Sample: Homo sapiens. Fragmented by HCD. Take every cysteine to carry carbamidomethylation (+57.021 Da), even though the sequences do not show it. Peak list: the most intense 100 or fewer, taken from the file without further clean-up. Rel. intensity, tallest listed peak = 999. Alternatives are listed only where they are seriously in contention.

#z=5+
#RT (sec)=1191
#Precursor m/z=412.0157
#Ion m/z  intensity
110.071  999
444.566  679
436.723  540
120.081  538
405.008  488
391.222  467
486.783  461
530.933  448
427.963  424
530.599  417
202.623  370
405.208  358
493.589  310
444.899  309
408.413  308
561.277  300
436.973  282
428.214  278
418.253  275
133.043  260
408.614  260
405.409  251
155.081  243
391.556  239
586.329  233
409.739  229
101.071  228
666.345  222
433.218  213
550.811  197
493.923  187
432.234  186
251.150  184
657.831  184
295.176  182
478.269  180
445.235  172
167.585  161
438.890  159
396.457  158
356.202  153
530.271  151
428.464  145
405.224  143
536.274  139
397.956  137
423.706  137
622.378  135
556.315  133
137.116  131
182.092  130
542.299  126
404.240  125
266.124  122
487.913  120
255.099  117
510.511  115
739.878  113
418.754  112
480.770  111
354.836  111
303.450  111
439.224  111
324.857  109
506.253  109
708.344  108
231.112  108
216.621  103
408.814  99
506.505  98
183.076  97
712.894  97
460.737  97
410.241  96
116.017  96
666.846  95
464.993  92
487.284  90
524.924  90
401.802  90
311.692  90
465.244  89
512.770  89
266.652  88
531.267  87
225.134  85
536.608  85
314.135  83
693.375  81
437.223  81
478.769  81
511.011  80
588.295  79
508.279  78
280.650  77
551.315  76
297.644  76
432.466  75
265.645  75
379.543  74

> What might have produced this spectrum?
QALHQFCAQHGRPPRPR (99%)

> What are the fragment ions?
622.378 -> y5, 311.692 -> y5²⁺, 418.253 -> y7²⁺, 486.783 -> y8²⁺, 324.857 -> y8³⁺, 550.811 -> y9²⁺, 586.329 -> y10²⁺, 391.222 -> y10³⁺, 666.345 -> y11²⁺, 444.566 -> y11³⁺, 739.878 -> y12²⁺, 493.589 -> y12³⁺, 536.274 -> y13³⁺, 409.739 -> y7-NH3²⁺, 478.269 -> y8-NH3²⁺, 542.299 -> y9-NH3²⁺, 657.831 -> y11-NH3²⁺, 182.092 -> b2-H2O, 183.076 -> b2-NH3, 295.176 -> b3-H2O, 432.234 -> b4-H2O, 433.218 -> b4-NH3, 216.621 -> b4-H2O²⁺, 561.277 -> b5-NH3, 280.650 -> b5-H2O²⁺, 708.344 -> b6-NH3, 101.071 -> a1, 408.413 -> p-H2O⁵⁺, 408.614 -> p-NH3⁵⁺, 251.150 -> internal LH, 266.124 -> internal HQ, 110.071 -> imm(H), 120.081 -> imm(F), 133.043 -> imm(C(cam)), 391.556 -> y10³⁺+i, 408.814 -> p-NH3⁵⁺+i, 410.241 -> y7-NH3²⁺+i, 418.754 -> y7²⁺+i, 444.899 -> y11³⁺+i, 445.235 -> y11³⁺+2i, 478.769 -> y8-NH3²⁺+i, 487.284 -> y8²⁺+i, 493.923 -> y12³⁺+i, 536.608 -> y13³⁺+i, 551.315 -> y9²⁺+i, 666.846 -> y11²⁺+i

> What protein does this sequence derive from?
Ubiquitin-like modifier-activating enzyme 1 (UBA1, P22314), residues 334 to 350.

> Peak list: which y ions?
y5, y7, y8, y9, y10, y11, y12 and y13.

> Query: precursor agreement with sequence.
The calculated value is m/z 412.0162, and the resulting error is -1.2 ppm.

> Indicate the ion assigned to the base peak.
That's imm(H) at m/z 110.071, in other words the immonium ion of histidine.